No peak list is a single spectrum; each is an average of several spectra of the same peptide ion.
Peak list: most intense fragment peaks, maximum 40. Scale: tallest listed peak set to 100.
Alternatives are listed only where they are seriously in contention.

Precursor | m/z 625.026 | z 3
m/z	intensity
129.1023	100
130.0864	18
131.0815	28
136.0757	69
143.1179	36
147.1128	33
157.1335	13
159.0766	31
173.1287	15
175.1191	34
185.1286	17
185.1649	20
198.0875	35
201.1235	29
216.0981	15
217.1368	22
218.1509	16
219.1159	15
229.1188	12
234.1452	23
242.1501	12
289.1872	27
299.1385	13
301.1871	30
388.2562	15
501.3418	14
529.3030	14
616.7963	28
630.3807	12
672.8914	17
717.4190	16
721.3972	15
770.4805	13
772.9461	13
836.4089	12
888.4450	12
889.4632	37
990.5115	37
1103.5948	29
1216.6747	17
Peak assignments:
- 129.1023: y1-H2O
- 130.0864: y1-NH3
- 131.0815: a2
- 147.1128: y1
- 159.0766: b2
- 198.0875: b3-H2O
- 201.1235: y2-NH3
- 216.0981: b3
- 218.1509: y2
- 242.1501: int. VAA
- 289.1872: y3
- 388.2562: y4
- 501.3418: y5
- 529.3030: b6
- 630.3807: y6
- 672.8914: y13++
- 717.4190: y7
- 770.4805: b8
- 772.9461: y15++
- 889.4632: y9
- 990.5115: y10
- 1103.5948: y11
- 1216.6747: y12
Top hit: ASGITVKILTGDSELVAAK
Estimated confidence: high
Next best: none in contention
Mods: none; Elemental formula: C82H145N21O28; Share of listed intensity explained: 60%; Bonds covered: 15 of 18; Source protein: Magnesium-transporting ATPase, P-type 1 (mgtA, P0ABB8); Residues: 560-578; Species: Escherichia coli

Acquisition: The sample analysed here came from Escherichia coli. MS/MS fragmentation: HCD.